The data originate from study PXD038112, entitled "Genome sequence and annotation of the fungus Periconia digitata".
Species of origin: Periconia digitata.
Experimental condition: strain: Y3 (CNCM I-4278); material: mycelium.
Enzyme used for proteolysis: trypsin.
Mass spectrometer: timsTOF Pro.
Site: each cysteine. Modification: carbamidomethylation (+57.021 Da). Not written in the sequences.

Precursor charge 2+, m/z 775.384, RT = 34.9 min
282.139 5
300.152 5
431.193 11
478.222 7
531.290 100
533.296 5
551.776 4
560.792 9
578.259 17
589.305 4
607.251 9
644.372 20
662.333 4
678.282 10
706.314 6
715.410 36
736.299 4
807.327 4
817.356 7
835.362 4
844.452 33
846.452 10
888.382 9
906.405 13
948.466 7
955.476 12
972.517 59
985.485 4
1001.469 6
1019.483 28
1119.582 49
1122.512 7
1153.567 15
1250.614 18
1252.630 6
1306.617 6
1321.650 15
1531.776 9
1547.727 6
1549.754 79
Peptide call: EVAMFQEAIPGMVK (confident, 99%)
Mods: none
Explained intensity: 81%
Bonds covered: 8 of 13
Protein: Importin N-terminal domain-containing protein (PDIGIT_LOCUS5063, A0A9W4XKM9)
Protein positions: 201-214
Organism: Periconia digitata
Stretches of unproven order: E1-V2, P10-K14
Peak identities:
531.29  y5
644.37  y6
715.41  y7
844.45  y8
972.52  y9
1119.58  y10
1250.61  y11
1321.65  y12
300.15  b3
431.19  b4
578.26  b5
706.31  b6
835.36  b7
906.41  b8
1019.48  b9
955.48  y9-NH3
551.78  y10-NH3(2+)
282.14  b3-H2O
817.36  b7-H2O
888.38  b8-H2O
1001.47  b9-H2O
1549.75  precursor